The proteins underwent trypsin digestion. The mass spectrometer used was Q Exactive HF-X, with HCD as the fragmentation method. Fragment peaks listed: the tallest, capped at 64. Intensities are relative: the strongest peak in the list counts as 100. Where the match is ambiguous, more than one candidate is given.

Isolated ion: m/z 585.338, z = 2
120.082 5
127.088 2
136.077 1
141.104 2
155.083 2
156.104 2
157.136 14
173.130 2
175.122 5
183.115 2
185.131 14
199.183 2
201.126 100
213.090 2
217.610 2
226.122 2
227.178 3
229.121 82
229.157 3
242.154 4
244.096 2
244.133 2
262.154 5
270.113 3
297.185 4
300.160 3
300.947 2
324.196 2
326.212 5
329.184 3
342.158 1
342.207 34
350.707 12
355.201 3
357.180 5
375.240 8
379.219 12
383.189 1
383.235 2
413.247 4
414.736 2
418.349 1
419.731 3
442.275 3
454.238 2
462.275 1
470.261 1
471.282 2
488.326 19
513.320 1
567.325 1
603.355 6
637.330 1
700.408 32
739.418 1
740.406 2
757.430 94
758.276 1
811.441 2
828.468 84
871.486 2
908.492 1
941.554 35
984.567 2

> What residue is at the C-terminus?
Arginine, symbol R.

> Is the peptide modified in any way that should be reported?
Modifications to report: none.

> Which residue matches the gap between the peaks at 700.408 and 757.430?
Between the peaks lies a gap of 57.022, matching glycine (G), for which the residue mass is 57.021.

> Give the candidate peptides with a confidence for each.
DILAGPDILSR (99%)

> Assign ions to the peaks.
  127.088 int GP-28
  155.083 int GP
  157.136 int LA-28
  175.122 y1
  185.131 int LA
  199.183 int IL-28
  201.126 a2
  213.090 int PD
  226.122 int AGP
  227.178 int IL
  229.121 b2
  242.154 int LAG
  262.154 y2
  270.113 int GPD
  324.196 b3-18
  342.207 b3
  350.707 y6(2+)
  375.240 y3
  379.219 y7(2+)
  413.247 b4
  414.736 y8(2+)
  462.275 y9-18(2+)
  471.282 y9(2+)
  488.326 y4
  567.325 b6
  603.355 y5
  700.408 y6
  739.418 y7-18
  740.406 y7-17
  757.430 y7
  811.441 y8-17
  828.468 y8
  941.554 y9